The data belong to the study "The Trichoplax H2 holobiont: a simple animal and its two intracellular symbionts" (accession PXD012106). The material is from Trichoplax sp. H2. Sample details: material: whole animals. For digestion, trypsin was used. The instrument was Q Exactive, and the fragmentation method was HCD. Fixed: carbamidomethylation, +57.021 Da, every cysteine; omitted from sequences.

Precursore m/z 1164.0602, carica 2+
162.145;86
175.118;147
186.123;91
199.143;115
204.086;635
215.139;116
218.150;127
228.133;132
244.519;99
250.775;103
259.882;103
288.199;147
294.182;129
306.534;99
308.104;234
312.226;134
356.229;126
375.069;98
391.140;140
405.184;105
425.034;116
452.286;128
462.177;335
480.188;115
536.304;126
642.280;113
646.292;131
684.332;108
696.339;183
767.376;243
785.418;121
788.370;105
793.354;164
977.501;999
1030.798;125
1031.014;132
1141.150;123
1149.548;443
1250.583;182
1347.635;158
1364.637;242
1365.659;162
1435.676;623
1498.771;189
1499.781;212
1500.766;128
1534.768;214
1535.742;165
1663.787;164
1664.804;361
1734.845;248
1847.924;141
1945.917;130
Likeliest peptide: FCTALAEVANTGDPLACEIFK
Estimated probability: 99%
Next best: none in contention
PTMs: only the fixed ones
Formula: C102H159N25O33S2
Monoisotopic mass: 2326.0974 Da
Cleavages seen: 14 of 20
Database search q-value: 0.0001
Precursor neutral mass: 2326.106 Da
Stretches of unproven order: F1-C2, T3-A4, G12-D13, P14-L15, E18-I19, F20-K21
Peak identities: 294.182 [y(2)], 536.304 [y(4)], 696.339 [y(5)], 767.376 [y(6)], 977.501 [y(8)], 1149.548 [y(10)], 1250.583 [y(11)], 1364.637 [y(12)], 1435.676 [y(13)], 1534.768 [y(14)], 1663.787 [y(15)], 1734.845 [y(16)], 1847.924 [y(17)], 308.104 [b(2)], 480.188 [b(4)], 793.354 [b(7)], 1347.635 [y(12)-NH3], 391.140 [b(3)-H2O], 462.177 [b(4)-H2O], 646.292 [b(6)-H2O], 684.332 [internal PLACEI]